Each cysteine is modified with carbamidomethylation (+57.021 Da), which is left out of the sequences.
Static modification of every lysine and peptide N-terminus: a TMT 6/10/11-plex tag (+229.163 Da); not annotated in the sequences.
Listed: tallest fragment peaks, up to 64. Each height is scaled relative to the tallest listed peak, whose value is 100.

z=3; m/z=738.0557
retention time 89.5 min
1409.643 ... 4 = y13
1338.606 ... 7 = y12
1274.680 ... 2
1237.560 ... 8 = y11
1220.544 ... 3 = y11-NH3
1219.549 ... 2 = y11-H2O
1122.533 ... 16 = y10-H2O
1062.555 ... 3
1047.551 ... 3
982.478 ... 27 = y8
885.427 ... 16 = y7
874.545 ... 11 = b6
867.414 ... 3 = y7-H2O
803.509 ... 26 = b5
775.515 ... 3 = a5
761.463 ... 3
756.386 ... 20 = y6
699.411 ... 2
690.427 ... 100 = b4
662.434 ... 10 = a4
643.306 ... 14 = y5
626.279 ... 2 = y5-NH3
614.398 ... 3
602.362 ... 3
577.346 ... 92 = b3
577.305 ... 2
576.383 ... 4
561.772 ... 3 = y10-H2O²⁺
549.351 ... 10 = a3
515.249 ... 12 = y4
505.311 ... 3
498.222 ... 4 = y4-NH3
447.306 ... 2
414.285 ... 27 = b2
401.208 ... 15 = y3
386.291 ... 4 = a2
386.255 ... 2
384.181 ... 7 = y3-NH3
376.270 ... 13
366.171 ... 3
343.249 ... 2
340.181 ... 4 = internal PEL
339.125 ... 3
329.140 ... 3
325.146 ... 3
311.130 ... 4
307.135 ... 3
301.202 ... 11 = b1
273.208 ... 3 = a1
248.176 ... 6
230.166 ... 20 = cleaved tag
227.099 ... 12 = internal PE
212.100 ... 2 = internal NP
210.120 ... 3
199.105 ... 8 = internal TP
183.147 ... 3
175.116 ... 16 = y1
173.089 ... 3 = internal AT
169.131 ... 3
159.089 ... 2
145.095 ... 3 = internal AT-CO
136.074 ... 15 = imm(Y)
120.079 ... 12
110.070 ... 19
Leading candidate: ALYLIATN[Ammonia-loss]GTPELQNPER 75%
Neutral mass: 2211.145 Da

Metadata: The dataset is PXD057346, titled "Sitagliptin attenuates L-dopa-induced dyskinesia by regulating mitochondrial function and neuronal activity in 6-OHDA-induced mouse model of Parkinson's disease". The sample derives from Mus musculus. Striatal proteins digested on S-Trap with trypsin/LysC, TMT 11-plex labelled, pooled, high-pH reversed-phase fractionated into 24 fractions; nanoLC on C18 with Orbitrap Exploris 240 plus FAIMS Pro (CV -45/-60), HCD MS/MS. Digestion of the proteins employed trypsin. Recorded with HCD fragmentation (instrument: Orbitrap Exploris 240).